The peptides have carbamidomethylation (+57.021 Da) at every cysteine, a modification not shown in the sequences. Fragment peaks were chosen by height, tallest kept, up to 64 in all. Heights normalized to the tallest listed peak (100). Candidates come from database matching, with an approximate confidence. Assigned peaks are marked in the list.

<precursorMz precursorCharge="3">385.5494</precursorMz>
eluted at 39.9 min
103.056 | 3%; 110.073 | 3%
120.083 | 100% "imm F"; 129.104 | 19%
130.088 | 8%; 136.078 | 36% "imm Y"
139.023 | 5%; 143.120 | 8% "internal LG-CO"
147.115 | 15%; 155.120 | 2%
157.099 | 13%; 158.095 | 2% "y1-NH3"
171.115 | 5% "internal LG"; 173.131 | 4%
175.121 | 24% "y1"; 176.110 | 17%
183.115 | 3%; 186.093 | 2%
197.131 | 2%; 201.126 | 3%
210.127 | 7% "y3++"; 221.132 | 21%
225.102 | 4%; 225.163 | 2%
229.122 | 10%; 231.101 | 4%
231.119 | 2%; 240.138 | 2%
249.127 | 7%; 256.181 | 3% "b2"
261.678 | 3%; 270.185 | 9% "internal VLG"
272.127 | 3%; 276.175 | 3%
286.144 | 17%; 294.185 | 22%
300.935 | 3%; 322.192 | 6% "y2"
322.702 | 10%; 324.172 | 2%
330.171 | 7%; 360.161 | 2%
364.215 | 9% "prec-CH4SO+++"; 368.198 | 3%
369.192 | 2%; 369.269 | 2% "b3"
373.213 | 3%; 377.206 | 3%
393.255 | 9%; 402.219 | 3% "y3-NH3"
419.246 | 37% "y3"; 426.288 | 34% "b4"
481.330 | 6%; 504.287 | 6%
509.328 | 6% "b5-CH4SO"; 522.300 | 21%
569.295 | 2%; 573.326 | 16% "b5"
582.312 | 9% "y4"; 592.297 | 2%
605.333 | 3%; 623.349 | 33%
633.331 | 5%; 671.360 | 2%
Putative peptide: RVLGM[Oxidation]YPFR
P(correct): 0.99
Alternative assignments: none found
Formula: C53H83N15O12S
Precursor error: +17.1 ppm
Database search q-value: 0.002
Protein match: Protein translocase subunit SecA (secA, A0A2X0R1Y7)

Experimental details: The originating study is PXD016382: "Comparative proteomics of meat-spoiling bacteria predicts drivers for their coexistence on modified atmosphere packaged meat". The sample: material: bacterial cells; medium: meat simulation medium; time: exponential growth phase. Protease for the digest: trypsin. Measured on Q Exactive HF-X (HCD).